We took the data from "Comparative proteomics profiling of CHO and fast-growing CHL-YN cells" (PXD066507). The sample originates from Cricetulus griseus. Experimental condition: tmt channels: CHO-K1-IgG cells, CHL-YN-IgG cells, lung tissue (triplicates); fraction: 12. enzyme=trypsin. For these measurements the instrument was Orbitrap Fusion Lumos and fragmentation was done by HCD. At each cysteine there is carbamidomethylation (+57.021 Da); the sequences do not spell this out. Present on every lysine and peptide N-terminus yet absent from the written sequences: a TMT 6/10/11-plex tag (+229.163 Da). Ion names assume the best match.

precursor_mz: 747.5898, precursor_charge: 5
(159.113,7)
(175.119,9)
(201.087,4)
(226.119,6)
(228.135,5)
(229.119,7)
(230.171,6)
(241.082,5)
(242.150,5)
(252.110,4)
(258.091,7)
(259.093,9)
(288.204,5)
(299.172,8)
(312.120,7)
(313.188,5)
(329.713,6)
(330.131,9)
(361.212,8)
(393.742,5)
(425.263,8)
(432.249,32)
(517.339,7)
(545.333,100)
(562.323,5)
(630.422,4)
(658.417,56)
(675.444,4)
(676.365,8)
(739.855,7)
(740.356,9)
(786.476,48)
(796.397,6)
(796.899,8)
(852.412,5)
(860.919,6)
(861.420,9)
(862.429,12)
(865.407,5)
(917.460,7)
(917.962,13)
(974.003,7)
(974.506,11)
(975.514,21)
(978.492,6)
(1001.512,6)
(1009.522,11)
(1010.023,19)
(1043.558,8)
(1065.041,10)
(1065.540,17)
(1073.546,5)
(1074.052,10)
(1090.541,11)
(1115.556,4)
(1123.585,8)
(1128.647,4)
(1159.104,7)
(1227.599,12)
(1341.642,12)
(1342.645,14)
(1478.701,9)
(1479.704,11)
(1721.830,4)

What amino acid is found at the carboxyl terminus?
Arginine, symbol R.

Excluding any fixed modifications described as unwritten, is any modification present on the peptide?
Nope.

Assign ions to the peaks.
545.333 b(3) | 658.417 b(4) | 786.476 b(5) | 432.249 b(2) | 975.514 y(8) | 1010.023 y(17) 2+ M+1 | 1065.540 y(18)-NH3 2+ M+1 | 1342.645 y(11) M+1 | 917.962 y(15) 2+ M+1 | 862.429 y(7) | 1341.642 y(11) | 1227.599 y(10) | 974.506 y(16) 2+ M+1 | 1479.704 y(12) M+1 | 1090.541 y(9) | 1009.522 y(17) 2+ | 1065.041 y(18)-NH3 2+ | 1074.052 y(18) 2+ M+1 | 259.093 internal-EE | 175.119 y(1) | 330.131 internal-EEA | 740.356 y(12) 2+ M+1 | 861.420 y(14) 2+ M+1 | 1478.701 y(12) | 796.899 y(13) 2+ M+1 | 676.365 y(5) | 1043.558 b(8)-H2O | 299.172 internal-AVQ | 425.263 y(3) | 361.212 b(1) | 312.120 internal-EEA-H2O | 517.339 a(3) | 739.855 y(12) 2+ | 974.003 y(16) 2+ | 917.460 y(15) 2+ | 229.119 internal-VE | 796.397 y(13) 2+ | 860.919 y(14) 2+ | 230.171 cleaved tag | 228.135 internal-VQ | 562.323 y(4) | 852.412 y(14)-NH3 2+ | 241.082 internal-EE-H2O | 288.204 y(2) | 1073.546 y(18) 2+ | 313.188 internal-QAL | 242.150 internal-IQ | 252.110 internal-HN | 201.087 internal-EA | 630.422 a(4)

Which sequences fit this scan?
- MALIQMGSVEEAVQALIELHNHDLGENHHLR (confidence 0.99)

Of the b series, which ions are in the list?
b1, b2, b3, b4 and b5.

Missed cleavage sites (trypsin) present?
None were missed.

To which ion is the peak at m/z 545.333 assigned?
m/z 545.333 is b(3): the first 3 residues (MAL), charge 1+.

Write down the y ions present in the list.
y1, y2, y3, y4, y5, y7, y8, y9, y10, y11, y12, y13, y14, y15, y16, y17 and y18.